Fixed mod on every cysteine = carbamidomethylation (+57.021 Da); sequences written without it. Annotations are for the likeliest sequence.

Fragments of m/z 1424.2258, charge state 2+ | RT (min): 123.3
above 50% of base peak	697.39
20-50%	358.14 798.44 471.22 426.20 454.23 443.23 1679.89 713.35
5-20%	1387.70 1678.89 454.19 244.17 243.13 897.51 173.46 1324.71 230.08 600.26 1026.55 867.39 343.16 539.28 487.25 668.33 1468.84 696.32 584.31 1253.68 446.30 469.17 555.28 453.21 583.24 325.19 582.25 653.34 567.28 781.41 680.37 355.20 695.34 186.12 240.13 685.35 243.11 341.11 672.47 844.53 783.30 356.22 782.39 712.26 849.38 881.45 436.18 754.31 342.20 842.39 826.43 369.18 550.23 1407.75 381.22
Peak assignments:
m/z 244.17: y(2) +PK
m/z 487.25: y(4) +NE
m/z 697.39: y(6) +PL
m/z 798.44: y(7) +T
m/z 897.51: y(8) +V
m/z 1026.55: y(9) +E
m/z 1253.68: y(11) +NL
m/z 1324.71: y(12) +A
m/z 1678.89: y(15) +PAW
m/z 243.11: b(3) +GAN
m/z 358.14: b(4) +D
m/z 471.22: b(5) +I
m/z 584.31: b(6) +I
m/z 713.35: b(7) +E
m/z 826.43: b(8) +I
m/z 355.20: y(3)-H2O
m/z 680.37: y(6)-NH3
m/z 781.41: y(7)-NH3
m/z 341.11: b(4)-NH3
m/z 453.21: b(5)-H2O
m/z 454.19: b(5)-NH3
m/z 567.28: b(6)-NH3
m/z 695.34: b(7)-H2O
m/z 696.32: b(7)-NH3
m/z 443.23: a(5)
m/z 685.35: a(7)
m/z 230.08: int. ND
m/z 243.13: int. IE
m/z 325.19: int. PLN
m/z 342.20: int. DII
m/z 343.16: int. NDI
m/z 356.22: int. IIE
m/z 454.23: int. PLNE
m/z 653.34: int. PAWANL
m/z 1679.89: y(15) M+1
Putative IDs:
* GANDIIEIEVDPAWANLEVTPLNEPK - secure
Modified residues: none
Precursor mass error: +1.1 ppm
Intensity explained: 67%
Order not fixed by the main ion series: G1-N3, E9-D11, P12-W14, N16-L17, P21-L22, N23-E24, P25-K26

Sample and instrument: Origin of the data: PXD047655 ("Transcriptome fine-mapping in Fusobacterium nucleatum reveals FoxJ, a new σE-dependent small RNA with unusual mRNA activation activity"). Source organism: Fusobacterium nucleatum subsp. nucleatum ATCC 23726. Recorded for this sample: strain: ATCC 23726; material: cells; genome: NZ_CP028109.1. Proteins were subjected to digestion with trypsin. Instrument: Orbitrap Fusion; fragmentation: HCD.